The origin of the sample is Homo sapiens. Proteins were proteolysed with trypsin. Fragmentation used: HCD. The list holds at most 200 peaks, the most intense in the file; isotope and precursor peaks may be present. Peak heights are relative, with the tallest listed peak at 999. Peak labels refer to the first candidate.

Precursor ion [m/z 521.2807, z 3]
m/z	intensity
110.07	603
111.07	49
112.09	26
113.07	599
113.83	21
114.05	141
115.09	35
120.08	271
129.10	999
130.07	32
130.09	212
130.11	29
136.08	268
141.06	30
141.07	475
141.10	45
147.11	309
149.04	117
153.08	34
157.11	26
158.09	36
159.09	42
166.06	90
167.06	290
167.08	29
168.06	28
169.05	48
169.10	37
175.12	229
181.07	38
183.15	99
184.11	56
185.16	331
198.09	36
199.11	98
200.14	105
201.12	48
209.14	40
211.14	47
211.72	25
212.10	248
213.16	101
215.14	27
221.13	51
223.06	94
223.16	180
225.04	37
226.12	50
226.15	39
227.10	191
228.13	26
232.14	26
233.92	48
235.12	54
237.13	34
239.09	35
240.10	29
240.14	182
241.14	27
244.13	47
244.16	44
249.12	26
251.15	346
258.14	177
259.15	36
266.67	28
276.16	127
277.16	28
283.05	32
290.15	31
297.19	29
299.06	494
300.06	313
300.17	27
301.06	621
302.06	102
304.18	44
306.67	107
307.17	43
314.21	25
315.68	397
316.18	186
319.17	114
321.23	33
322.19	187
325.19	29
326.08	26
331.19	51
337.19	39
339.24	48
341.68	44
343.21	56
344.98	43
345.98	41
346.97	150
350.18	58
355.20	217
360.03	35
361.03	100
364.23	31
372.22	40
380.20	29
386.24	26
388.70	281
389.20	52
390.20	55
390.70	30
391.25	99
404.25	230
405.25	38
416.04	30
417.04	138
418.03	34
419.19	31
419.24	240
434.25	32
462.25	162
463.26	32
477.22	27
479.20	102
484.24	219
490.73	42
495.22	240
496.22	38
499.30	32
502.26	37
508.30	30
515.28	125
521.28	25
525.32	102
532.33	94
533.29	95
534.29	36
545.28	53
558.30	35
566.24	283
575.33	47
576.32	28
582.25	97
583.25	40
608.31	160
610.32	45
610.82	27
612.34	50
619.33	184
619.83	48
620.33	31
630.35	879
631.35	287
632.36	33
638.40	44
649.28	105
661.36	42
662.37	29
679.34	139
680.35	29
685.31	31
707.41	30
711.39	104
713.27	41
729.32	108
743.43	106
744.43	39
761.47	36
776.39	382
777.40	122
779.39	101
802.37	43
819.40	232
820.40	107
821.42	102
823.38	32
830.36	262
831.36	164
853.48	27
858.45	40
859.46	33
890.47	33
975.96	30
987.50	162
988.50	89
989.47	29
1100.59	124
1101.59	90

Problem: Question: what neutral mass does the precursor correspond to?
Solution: M = (m/z − 1.00728) × 3 = 1560.820 Da.

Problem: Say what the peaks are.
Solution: 110.07 immonium H | 111.07 immonium H isotope | 113.07 a1 | 129.10 y1-18 | 130.09 y1-17 | 130.11 y1-18 isotope | 141.07 b1 | 147.11 y1 | 184.11 a2 | 212.10 b2 | 258.14 y2-18 | 259.15 y2-18 isotope | 276.16 y2 | 277.16 y2 isotope | 297.19 a3 | 306.67 y5-18^2+ | 315.68 y5^2+ | 316.18 y5^2+ isotope | 322.19 int. ALH | 325.19 b3 | 337.19 int. PEK-18 | 355.20 int. PEK | 364.23 int. LHI | 372.22 y6^2+ | 386.24 y3-18 | 404.25 y3 | 405.25 y3 isotope | 434.25 a4 | 462.25 b4 | 484.24 int. PEKE | 495.22 int. HIED | 496.22 int. HIED isotope | 515.28 y4-18 | 521.28 p^3+ | 533.29 y4 | 534.29 y4 isotope | 575.33 b5 | 610.32 y10-18^2+ | 610.82 y10-18^2+ isotope | 612.34 y5-18 | 619.33 y10^2+ | 619.83 y10^2+ isotope | 620.33 y10^2+ 2nd isotope | 630.35 y5 | 631.35 y5 isotope | 711.39 y12^2+ | 743.43 y6 | 744.43 y6 isotope | 819.40 b7 | 820.40 b7 isotope | 858.45 y7 | 859.46 y7 isotope | 987.50 y8 | 988.50 y8 isotope | 1100.59 y9 | 1101.59 y9 isotope

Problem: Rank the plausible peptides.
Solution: (+43.01)-PALHIEDLPEKEK (99%)

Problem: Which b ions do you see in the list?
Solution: b1, b2, b3, b4, b5 and b7.